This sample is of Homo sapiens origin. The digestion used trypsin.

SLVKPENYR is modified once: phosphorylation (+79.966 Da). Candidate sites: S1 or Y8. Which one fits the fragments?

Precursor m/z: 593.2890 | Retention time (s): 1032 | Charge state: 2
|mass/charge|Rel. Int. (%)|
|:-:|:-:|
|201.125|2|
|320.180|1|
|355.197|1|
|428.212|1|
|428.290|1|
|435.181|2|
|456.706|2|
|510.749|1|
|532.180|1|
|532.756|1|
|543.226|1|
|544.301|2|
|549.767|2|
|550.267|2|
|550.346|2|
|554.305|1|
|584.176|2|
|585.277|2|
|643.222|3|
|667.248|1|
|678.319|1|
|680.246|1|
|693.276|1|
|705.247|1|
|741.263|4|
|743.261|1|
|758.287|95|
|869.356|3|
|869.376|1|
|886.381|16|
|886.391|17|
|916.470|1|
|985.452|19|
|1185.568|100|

Agreement with y5 at 758.287, y6 at 886.381 and y7 at 985.452 is found for Y8 but not for S1. The site of modification is Y8; the peptide is SLVKPENY(+79.97)R.

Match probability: 0.99
Explained peaks: 1185.568: precursor | 758.287: y5 | 985.452: y7 | 886.381: y6 | 741.263: y5-NH3 | 643.222: y4-H2O | 869.356: y6-NH3 | 544.301: precursor-H3PO4(2+) | 550.267: y8(2+) isotope | 201.125: b2 | 549.767: y8(2+) | 584.176: internal PENY(+79.97) | 435.181: y6-NH3(2+) | 355.197: internal KPE | 428.290: b4